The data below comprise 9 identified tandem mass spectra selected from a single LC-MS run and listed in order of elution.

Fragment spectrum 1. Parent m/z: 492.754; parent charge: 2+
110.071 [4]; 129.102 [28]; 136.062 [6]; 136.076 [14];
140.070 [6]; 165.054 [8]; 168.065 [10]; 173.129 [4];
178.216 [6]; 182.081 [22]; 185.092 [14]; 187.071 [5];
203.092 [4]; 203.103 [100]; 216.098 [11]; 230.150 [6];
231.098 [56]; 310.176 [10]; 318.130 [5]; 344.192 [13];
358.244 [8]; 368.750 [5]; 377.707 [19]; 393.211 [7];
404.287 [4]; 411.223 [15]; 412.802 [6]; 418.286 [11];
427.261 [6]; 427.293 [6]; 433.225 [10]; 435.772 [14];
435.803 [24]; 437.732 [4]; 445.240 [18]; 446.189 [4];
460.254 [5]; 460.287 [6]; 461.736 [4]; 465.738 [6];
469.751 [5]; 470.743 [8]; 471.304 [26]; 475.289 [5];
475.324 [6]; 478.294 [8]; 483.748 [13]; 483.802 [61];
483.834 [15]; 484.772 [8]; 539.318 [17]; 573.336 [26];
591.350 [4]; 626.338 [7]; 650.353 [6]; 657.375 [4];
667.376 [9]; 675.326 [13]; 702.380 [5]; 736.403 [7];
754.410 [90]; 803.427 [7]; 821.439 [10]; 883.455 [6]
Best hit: TESQKTKY (high)
Assignments:
- 136.076: immonium Y
- 182.081: y1
- 203.103: a2
- 216.098: internal-SQ
- 230.150: internal-KT
- 231.098: b2
- 310.176: y2
- 318.130: b3
- 344.192: internal-SQK
- 358.244: internal-KTK
- 377.707: y6++
- 393.211: y3-H2O
- 411.223: y3
- 433.225: y7-H2O++
- 445.240: internal-SQKT
- 446.189: b4
- 483.748: precursor-H2O++
- 539.318: y4
- 650.353: y5-NH3
- 667.376: y5
- 675.326: b6
- 736.403: y6-H2O
- 754.410: y6
- 803.427: b7
- 883.455: y7

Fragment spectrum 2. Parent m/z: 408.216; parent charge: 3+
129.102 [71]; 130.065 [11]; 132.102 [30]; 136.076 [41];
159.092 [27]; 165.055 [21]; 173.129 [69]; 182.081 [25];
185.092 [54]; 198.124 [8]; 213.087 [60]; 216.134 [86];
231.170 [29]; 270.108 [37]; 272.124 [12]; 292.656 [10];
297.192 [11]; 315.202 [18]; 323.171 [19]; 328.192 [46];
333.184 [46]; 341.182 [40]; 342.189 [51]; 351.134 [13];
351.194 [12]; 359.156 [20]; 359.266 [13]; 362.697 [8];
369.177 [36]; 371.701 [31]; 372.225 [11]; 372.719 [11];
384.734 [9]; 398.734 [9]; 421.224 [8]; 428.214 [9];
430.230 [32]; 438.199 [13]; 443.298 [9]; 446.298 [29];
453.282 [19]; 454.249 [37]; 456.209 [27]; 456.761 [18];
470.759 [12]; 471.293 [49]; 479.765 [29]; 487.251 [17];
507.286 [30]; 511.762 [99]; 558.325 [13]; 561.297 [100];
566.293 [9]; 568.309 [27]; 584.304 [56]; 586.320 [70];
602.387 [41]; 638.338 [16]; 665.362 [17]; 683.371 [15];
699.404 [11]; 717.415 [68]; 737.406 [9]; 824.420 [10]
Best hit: TVDRNRLWY (high)
Assignments:
- 136.076: immonium Y
- 159.092: immonium W
- 173.129: a2
- 182.081: y1
- 362.697: b6-H2O++
- 371.701: b6++
- 454.249: y6++
- 511.762: y7++
- 561.297: y8++
Probably mixed in: PDGVSKVL, charge 2, m/z 407.74; its peaks: y1 132.102, b2 213.087, y2 231.170, b3 270.108, y3 359.266, b4 369.177, y4 446.298, b5 456.209, b6 584.304, y6 602.387, b7 683.371, y7 717.415

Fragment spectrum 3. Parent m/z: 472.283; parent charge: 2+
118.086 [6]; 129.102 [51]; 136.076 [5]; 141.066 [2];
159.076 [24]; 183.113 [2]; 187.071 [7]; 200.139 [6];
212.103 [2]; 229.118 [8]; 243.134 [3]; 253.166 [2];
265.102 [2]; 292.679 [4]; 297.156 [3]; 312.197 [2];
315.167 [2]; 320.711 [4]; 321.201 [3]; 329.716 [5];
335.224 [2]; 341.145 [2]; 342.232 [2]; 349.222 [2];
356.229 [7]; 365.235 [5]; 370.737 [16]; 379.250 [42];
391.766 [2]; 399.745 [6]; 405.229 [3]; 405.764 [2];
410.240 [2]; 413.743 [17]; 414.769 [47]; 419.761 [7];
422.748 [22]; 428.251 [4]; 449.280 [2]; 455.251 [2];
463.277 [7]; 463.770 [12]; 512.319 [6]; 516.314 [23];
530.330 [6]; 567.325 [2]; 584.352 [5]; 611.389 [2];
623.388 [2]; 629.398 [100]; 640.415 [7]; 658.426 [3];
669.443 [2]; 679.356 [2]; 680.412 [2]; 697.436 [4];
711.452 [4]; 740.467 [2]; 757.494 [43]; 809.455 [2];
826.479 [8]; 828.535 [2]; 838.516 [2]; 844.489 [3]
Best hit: DAKLRLEV (high)
Assignments:
- 118.086: y1
- 159.076: a2
- 187.071: b2
- 200.139: internal-AK
- 229.118: y2-H2O
- 243.134: internal-LE
- 292.679: b5++
- 297.156: b3-H2O
- 315.167: b3
- 349.222: b6++
- 370.737: y6-NH3++
- 379.250: y6++
- 405.229: b7-NH3++
- 405.764: y7-H2O++
- 410.240: b4-H2O
- 413.743: b7++
- 414.769: y7++
- 428.251: b4
- 463.277: precursor-H2O++
- 463.770: precursor-NH3++
- 512.319: internal-LRLE
- 516.314: y4
- 567.325: b5-NH3
- 584.352: b5
- 611.389: y5-H2O
- 629.398: y5
- 669.443: a6
- 680.412: b6-NH3
- 697.436: b6
- 740.467: y6-NH3
- 757.494: y6
- 809.455: b7-NH3
- 826.479: b7
- 828.535: y7

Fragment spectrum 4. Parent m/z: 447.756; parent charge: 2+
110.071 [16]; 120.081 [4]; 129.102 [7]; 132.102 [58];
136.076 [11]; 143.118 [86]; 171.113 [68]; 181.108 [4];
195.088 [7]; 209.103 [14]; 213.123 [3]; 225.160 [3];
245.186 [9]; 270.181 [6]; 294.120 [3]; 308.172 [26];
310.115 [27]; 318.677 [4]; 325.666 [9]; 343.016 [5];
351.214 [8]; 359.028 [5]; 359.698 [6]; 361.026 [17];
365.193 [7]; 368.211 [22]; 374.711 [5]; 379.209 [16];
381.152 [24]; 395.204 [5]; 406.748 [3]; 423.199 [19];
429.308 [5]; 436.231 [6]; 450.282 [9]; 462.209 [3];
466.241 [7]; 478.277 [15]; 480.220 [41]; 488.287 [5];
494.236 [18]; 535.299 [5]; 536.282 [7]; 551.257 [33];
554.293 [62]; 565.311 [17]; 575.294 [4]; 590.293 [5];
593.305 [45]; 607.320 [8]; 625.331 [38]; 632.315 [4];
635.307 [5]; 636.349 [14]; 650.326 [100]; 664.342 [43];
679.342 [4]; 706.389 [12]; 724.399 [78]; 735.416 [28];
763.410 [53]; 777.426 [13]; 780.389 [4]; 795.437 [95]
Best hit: VAVAHGDLL (high)
Assignments:
- 110.071: immonium H
- 132.102: y1
- 143.118: a2
- 171.113: b2
- 181.108: internal-AH-CO
- 195.088: internal-HG
- 209.103: internal-AH
- 245.186: y2
- 270.181: b3
- 308.172: internal-VAH
- 310.115: internal-HGD
- 325.666: b7++
- 365.193: internal-VAHG
- 379.209: internal-AVAH
- 381.152: internal-AHGD
- 423.199: internal-HGDL
- 450.282: a5
- 478.277: b5
- 535.299: b6
- 536.282: y5-H2O
- 554.293: y5
- 607.320: y6-H2O
- 625.331: y6
- 632.315: b7-H2O
- 650.326: b7
- 706.389: y7-H2O
- 724.399: y7
- 735.416: a8
- 763.410: b8
- 777.426: y8-H2O
- 795.437: y8

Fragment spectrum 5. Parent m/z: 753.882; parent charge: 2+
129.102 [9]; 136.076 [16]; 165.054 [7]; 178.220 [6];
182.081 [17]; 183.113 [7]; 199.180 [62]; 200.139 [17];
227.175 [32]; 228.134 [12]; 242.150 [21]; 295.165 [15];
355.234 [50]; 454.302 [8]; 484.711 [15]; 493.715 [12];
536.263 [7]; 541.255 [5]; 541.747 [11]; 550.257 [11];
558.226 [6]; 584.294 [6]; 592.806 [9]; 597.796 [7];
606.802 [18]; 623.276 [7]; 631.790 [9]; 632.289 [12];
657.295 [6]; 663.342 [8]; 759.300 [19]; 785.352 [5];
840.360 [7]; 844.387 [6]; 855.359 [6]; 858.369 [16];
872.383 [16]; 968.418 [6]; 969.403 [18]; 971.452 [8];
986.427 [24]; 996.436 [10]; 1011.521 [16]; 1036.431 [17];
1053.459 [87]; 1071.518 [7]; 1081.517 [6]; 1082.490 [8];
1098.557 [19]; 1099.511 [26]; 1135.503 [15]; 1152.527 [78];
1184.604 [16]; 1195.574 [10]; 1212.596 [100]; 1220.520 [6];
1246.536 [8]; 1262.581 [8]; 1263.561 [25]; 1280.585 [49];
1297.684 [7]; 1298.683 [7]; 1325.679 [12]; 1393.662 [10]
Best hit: ILQVGNRDDSNLY (high)
Assignments:
- 136.076: immonium Y
- 182.081: y1
- 199.180: a2
- 200.139: internal-QV-CO
- 227.175: b2
- 228.134: internal-QV
- 242.150: internal-LQ
- 295.165: y2
- 355.234: b3
- 454.302: b4
- 597.796: b11-H2O++
- 606.802: b11++
- 631.790: y11-H2O++
- 632.289: y11-NH3++
- 663.342: b12++
- 996.436: y8
- 1011.521: b9
- 1036.431: y9-NH3
- 1053.459: y9
- 1081.517: b10-NH3
- 1098.557: b10
- 1135.503: y10-NH3
- 1152.527: y10
- 1184.604: a11
- 1195.574: b11-NH3
- 1212.596: b11
- 1262.581: y11-H2O
- 1263.561: y11-NH3
- 1280.585: y11
- 1297.684: a12
- 1298.683: a12 iso1
- 1325.679: b12
- 1393.662: y12

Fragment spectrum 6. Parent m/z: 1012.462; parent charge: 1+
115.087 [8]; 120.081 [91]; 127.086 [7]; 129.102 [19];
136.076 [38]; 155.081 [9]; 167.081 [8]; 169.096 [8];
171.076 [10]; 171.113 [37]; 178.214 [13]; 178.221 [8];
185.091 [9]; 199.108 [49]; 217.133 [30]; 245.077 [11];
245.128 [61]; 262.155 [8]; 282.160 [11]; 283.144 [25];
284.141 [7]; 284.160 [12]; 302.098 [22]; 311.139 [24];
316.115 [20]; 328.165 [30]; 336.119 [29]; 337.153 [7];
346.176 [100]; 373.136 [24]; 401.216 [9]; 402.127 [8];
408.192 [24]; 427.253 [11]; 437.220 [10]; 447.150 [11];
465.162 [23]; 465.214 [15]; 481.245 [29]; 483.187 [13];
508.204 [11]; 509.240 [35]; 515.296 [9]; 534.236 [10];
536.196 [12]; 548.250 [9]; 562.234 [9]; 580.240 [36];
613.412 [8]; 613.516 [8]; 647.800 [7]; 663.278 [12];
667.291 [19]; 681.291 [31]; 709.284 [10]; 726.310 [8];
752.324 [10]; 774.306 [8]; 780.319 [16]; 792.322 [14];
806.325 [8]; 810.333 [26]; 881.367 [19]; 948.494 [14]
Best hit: TPFYGDEAL (high)
Assignments:
- 120.081: immonium F
- 136.076: immonium Y
- 171.113: a2
- 199.108: b2
- 302.098: internal-GDE
- 316.115: internal-DEA
- 336.119: internal-YGD
- 346.176: b3
- 373.136: internal-GDEA
- 408.192: internal-PFY
- 465.162: internal-YGDE
- 465.214: internal-PFYG
- 481.245: a4
- 483.187: internal-FYGD
- 509.240: b4
- 548.250: b5-H2O
- 580.240: internal-PFYGD
- 663.278: b6-H2O
- 667.291: y6
- 681.291: b6
- 709.284: internal-PFYGDE
- 792.322: b7-H2O
- 810.333: b7
- 881.367: b8

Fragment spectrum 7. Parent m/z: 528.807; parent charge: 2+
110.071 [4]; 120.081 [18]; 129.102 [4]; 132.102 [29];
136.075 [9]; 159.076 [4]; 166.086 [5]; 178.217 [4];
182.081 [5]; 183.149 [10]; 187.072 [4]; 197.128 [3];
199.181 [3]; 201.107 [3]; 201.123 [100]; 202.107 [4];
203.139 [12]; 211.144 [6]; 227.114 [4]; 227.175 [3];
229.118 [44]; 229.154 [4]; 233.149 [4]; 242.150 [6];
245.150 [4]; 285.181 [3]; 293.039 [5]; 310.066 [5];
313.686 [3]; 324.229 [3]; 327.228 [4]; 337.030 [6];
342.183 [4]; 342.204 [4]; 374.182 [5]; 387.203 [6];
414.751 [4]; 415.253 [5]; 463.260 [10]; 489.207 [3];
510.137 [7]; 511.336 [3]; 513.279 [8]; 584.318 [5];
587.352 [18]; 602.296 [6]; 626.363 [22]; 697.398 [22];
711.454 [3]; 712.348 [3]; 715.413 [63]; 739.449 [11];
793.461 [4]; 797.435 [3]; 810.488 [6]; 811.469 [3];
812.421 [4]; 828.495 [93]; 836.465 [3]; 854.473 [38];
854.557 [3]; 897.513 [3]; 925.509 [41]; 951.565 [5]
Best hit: DLLQRLDAL (high)
Assignments:
- 132.102: y1
- 159.076: internal-DA-CO
- 187.072: internal-DA
- 199.181: internal-LL-CO
- 201.123: a2
- 203.139: y2
- 227.175: internal-LL
- 229.118: b2
- 242.150: internal-LQ
- 313.686: b5++
- 342.204: b3
- 414.751: y7++
- 463.260: b8++
- 511.336: internal-LLQR
- 513.279: internal-QRLD
- 587.352: y5
- 626.363: b5
- 697.398: y6-H2O
- 711.454: a6
- 715.413: y6
- 739.449: b6
- 810.488: y7-H2O
- 811.469: y7-NH3
- 828.495: y7
- 836.465: b7-H2O
- 854.473: b7
- 897.513: a8
- 925.509: b8

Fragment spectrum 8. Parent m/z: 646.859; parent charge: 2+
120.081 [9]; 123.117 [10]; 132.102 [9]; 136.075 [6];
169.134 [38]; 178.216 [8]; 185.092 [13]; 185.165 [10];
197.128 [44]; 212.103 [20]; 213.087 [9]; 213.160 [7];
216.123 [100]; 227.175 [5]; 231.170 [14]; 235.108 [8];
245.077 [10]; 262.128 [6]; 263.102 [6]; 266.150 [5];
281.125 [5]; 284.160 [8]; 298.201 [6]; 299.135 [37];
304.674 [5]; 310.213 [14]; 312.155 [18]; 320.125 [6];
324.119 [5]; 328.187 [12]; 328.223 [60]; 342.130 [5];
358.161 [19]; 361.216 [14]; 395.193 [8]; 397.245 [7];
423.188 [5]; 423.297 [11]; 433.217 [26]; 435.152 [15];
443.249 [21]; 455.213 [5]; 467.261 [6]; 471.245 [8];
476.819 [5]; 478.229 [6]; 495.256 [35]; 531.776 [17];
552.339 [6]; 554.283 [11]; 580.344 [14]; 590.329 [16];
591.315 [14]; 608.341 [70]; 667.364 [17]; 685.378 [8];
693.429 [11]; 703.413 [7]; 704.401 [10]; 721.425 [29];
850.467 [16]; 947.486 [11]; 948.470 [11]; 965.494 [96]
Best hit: PNSPVLLEDPVL (high)
Assignments:
- 132.102: y1
- 169.134: internal-PV-CO
- 185.092: internal-SP
- 197.128: internal-PV
- 212.103: b2
- 213.087: internal-DP
- 213.160: y2-H2O
- 227.175: internal-LL
- 231.170: y2
- 245.077: internal-ED
- 266.150: internal-SPV-H2O
- 281.125: b3-H2O
- 284.160: internal-SPV
- 299.135: b3
- 310.213: y3-H2O
- 312.155: internal-DPV
- 324.119: internal-EDP-H2O
- 328.223: y3
- 342.130: internal-EDP
- 358.161: internal-LED
- 397.245: internal-SPVL
- 423.297: internal-PVLL
- 443.249: y4
- 455.213: internal-LEDP
- 467.261: a5
- 471.245: internal-LLED
- 478.229: b5-NH3
- 495.256: b5
- 552.339: internal-PVLLE
- 554.283: y5-H2O
- 580.344: a6
- 590.329: b6-H2O
- 591.315: b6-NH3
- 608.341: b6
- 667.364: y6-H2O
- 685.378: y6
- 693.429: a7
- 703.413: b7-H2O
- 704.401: b7-NH3
- 721.425: b7
- 850.467: b8
- 947.486: b9-H2O
- 948.470: b9-NH3
- 965.494: b9

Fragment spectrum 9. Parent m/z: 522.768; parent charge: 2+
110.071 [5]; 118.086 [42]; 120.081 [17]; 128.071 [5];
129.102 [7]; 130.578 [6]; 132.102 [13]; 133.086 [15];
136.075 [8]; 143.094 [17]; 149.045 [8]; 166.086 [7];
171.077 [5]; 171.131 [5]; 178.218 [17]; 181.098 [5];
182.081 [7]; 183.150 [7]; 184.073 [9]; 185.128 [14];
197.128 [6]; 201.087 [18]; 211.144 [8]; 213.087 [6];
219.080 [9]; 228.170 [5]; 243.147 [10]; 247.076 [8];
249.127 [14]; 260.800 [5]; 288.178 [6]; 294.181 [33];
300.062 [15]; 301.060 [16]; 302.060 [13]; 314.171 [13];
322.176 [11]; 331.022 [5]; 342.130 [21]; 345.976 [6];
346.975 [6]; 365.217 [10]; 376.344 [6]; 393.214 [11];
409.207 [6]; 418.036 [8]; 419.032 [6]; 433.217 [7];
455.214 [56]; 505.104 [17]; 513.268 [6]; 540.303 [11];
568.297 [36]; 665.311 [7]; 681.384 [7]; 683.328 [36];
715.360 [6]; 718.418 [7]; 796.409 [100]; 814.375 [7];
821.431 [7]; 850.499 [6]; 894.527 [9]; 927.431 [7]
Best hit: IPDEIIDMV (high)
Assignments:
- 118.086: y1
- 183.150: a2
- 211.144: b2
- 249.127: y2
- 342.130: internal-PDE
- 455.214: b4
- 540.303: a5
- 568.297: b5
- 681.384: b6
- 683.328: internal-PDEIID
- 796.409: b7

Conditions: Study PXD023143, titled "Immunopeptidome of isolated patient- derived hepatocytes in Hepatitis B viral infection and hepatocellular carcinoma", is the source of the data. The sample was obtained from Homo sapiens. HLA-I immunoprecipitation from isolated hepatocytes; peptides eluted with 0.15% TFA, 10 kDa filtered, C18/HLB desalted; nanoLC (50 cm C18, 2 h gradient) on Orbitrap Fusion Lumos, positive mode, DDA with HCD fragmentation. Keep in mind that nobody digested this sample with a protease before measuring it. Run on Orbitrap Fusion Lumos, fragmented with HCD.